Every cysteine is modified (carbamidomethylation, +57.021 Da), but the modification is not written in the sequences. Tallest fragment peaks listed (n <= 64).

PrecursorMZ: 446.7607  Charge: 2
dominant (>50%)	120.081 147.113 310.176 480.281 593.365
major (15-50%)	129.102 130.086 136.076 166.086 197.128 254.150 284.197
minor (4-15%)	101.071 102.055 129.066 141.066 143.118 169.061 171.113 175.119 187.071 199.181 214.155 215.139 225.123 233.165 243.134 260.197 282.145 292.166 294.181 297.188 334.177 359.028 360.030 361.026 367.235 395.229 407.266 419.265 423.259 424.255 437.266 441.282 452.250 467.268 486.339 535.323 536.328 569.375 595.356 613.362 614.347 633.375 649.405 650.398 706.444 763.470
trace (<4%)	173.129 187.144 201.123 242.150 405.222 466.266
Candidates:
- EGILGLYK [tentative]
- EGLLGLYK [tentative]
Mass alone cannot separate the I and L versions.
Measured neutral mass: 891.507 Da
Annotated peaks (top candidate): 102.055 = a1, 129.102 = y1-H2O, 130.086 = y1-NH3, 136.076 = Imm-Y, 143.118 = internal GI-CO, 147.113 = y1, 169.061 = b2-H2O, 171.113 = internal GI, 187.071 = b2, 282.145 = b3-H2O, 284.197 = internal GIL, 292.166 = y2-H2O, 297.188 = y5^2, 310.176 = y2, 334.177 = internal GLY, 395.229 = b4-H2O, 423.259 = y3, 452.250 = b5-H2O, 480.281 = y4, 593.365 = y5, 706.444 = y6, 763.470 = y7

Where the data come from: The peptides result from digestion with trypsin. These spectra were measured on Orbitrap Fusion Lumos.